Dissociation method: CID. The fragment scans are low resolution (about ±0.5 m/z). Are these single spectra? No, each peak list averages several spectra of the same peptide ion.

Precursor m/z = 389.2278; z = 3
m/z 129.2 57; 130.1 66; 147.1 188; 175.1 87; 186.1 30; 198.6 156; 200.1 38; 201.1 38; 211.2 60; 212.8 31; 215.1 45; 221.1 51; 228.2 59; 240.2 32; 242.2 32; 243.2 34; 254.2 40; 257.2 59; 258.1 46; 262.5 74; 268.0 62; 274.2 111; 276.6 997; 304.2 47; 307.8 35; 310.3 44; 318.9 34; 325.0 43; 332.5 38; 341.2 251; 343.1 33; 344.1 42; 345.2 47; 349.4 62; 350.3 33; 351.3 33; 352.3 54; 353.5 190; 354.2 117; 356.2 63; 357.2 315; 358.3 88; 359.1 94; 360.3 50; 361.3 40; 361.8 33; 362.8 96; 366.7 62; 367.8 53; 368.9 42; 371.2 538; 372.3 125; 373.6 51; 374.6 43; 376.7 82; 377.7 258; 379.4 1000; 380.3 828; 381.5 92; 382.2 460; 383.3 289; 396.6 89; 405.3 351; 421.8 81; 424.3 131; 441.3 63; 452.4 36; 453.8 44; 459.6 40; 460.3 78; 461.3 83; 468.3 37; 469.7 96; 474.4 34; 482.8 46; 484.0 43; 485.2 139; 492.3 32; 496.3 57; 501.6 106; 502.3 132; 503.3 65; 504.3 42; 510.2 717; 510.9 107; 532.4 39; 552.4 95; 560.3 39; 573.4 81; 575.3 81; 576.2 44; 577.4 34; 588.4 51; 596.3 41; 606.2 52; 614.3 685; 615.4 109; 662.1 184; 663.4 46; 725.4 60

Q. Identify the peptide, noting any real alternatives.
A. ARPVQEQPIK, probability 0.99

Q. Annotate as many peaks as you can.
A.
- b5 2+, 276.6
- b9 2+, 510.2
- y5, 614.3
- b7 2+, 405.3
- y3, 357.2
- b6 2+, 341.2
- y1, 147.1
- y4, 485.2
- b4, 424.3
- y5 M+1, 615.4
- y8 2+, 469.7
- y6-H2O 2+, 362.8
- b5, 552.4
- y3 M+1, 358.3
- b2, 228.2
- a2, 200.1

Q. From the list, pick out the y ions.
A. y1, y3, y4, y5 and y8.

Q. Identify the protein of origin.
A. Single-stranded TG1-3 DNA-binding protein (tcg1, Q9HEQ9), residues 125 to 134.

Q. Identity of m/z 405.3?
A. The signal at m/z 405.3 corresponds to b7 2+, namely the first 7 residues (ARPVQEQ), charge 2+.

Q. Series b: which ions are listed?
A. b2, b4, b5, b6, b7 and b9.